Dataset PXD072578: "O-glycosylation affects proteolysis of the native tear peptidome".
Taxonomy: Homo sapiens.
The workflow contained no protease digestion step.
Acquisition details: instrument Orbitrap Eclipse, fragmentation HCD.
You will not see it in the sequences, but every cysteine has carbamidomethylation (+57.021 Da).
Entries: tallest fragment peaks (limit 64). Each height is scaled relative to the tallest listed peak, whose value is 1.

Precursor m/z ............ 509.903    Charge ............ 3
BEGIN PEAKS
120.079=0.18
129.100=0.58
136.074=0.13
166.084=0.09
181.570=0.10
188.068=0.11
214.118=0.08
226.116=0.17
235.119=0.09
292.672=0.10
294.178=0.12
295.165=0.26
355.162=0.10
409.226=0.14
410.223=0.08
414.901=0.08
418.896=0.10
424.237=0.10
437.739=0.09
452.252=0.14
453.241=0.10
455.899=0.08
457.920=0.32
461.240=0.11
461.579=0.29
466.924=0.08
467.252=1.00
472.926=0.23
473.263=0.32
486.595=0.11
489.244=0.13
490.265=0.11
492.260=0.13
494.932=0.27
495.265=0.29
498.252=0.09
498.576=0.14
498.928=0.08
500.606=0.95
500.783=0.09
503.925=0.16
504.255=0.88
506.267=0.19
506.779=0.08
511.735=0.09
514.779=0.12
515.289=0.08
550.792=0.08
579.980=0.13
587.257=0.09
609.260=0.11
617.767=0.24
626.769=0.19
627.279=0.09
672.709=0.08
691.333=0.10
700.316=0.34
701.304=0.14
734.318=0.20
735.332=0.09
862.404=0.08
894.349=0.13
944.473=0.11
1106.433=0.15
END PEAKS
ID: KFGRNGSDCPDKF
Estimated confidence: highly likely
Modifications: only the fixed ones; Elemental formula: C65H98N20O21S; Theoretical neutral mass: 1526.6936 Da; Species: Homo sapiens; Observed mass: 1526.687 Da
Peaks accounted for: 166.084 y_1, 294.178 y_2, 506.267 y_4, 626.769 y_11^2, 700.316 y_12^2, 862.404 b_8, 511.735 b_9^2, 617.767 b_11^2, 609.260 b_11-17^2, 120.079 F immonium